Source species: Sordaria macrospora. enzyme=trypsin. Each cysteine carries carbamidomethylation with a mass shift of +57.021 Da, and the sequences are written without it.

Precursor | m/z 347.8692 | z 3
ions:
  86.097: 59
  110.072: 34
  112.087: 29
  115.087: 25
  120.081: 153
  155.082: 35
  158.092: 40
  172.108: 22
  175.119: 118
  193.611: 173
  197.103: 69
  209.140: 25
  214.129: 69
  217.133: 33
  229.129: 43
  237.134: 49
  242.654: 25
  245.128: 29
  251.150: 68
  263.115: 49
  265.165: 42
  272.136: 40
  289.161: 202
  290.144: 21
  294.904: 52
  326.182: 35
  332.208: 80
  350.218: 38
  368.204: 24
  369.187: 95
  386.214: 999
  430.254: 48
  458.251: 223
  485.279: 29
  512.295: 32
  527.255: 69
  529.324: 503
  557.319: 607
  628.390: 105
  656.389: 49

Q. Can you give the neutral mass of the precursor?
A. The m/z less the proton mass (1.00728), all multiplied by 3, is 1040.586 Da.

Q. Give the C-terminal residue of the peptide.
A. Residue: arginine (R).

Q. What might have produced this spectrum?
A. GRPFVVPGGR
Probability correct: 99%
Alternative assignments: nothing close

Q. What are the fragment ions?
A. y4 at 386.214; b5 at 557.319; a5 at 529.324; b4 at 458.251; y3 at 289.161; y4++ at 193.611; imm F at 120.081; y1 at 175.119; a6 at 628.390; y4-NH3 at 369.187; b2-NH3 at 197.103; b2 at 214.129; b6 at 656.389; a4 at 430.254; y3-NH3 at 272.136; y1-NH3 at 158.092; internal-PG at 155.082; internal-PF-CO at 217.133; y5 at 485.279; imm R-NH3 at 112.087; internal-PF at 245.128; y4-H2O at 368.204

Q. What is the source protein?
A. Trehalase (SMACR_04377, A0A8S8ZK28), residues 278 to 287.

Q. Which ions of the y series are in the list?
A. y1, y3, y4 and y5.

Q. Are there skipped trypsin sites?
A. No missed cleavages.